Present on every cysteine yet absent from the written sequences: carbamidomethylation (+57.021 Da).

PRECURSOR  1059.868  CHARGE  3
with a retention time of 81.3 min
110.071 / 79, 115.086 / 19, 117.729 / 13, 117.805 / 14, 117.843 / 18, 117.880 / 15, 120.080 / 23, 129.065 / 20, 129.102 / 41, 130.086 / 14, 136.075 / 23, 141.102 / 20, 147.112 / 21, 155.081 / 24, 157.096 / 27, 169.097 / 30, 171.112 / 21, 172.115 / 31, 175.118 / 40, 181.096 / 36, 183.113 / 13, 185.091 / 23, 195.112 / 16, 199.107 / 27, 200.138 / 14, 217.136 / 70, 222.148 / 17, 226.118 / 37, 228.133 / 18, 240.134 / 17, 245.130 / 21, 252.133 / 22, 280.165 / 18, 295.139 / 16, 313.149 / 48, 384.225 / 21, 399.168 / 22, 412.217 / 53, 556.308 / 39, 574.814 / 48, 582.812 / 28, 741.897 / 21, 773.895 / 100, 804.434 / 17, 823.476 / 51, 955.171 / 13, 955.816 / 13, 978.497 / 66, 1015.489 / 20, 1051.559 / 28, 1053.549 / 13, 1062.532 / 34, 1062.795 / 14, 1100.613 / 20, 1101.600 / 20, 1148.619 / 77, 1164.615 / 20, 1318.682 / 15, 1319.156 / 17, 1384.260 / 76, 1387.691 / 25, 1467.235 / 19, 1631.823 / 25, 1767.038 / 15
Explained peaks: y15++ = 773.895 | immonium H = 110.071 | y11 = 1148.619 | a2 = 217.136 | y30+++ = 978.497 | y8 = 823.476 | y11++ = 574.814 | y1 = 175.118 | y10 = 1051.559 | b17 = 1631.823 | PPG internal = 252.133 | PPGM[+15.9949] internal = 399.168 | b2 = 245.130 | y15-CH4SO++ = 741.897 | b21++ = 1015.489 | y30++ = 1467.235
Candidate: MIPTVAANIHPSGSGPTPPGM[+15.9949]PPMPGNILGPR (confidence 60%)
Neutral mass: 3176.582 Da

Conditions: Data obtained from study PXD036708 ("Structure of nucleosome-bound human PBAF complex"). Taxon: Homo sapiens. Experimental condition: strain: Expi293F; material: purified recombinant PBAF complex bound to acetylated nucleosome; treatment: DSS cross-linking with ADP-BeF3. Protease: trypsin. Instrument used: Q Exactive. Fragmentation used: HCD.